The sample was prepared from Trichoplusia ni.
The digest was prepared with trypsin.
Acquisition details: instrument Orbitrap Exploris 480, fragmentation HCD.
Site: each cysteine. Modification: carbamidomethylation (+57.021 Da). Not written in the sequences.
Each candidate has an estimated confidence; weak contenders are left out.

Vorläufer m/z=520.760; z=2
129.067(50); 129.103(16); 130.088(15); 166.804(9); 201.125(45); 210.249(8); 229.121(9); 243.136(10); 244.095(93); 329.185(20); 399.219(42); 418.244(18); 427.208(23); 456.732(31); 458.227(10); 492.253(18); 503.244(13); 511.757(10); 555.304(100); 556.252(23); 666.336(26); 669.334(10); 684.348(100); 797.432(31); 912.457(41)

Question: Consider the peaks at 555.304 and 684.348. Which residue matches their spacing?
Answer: Taking the difference yields 129.044, in agreement with glutamate (E), residue mass 129.043.

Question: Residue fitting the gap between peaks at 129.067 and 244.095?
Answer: Measured gap 115.028 versus residue mass 115.027: a match to aspartate (D).

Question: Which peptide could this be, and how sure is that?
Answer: GADIEHRDK
Match probability: 0.99

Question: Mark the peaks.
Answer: y(4) at 555.304 | y(5) at 684.348 | b(3) at 244.095 | b(2) at 129.067 | int. DI-CO at 201.125 | y(6)++ at 399.219 | y(7) at 912.457 | y(6) at 797.432 | y(7)++ at 456.732 | y(5)-H2O at 666.336 | y(3) at 418.244 | y(8)++ at 492.253 | y(1)-H2O at 129.103 | y(1)-NH3 at 130.088 | precursor-H2O++ at 511.757 | int. IE at 243.136 | int. DI at 229.121

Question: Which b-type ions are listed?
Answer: b2 and b3.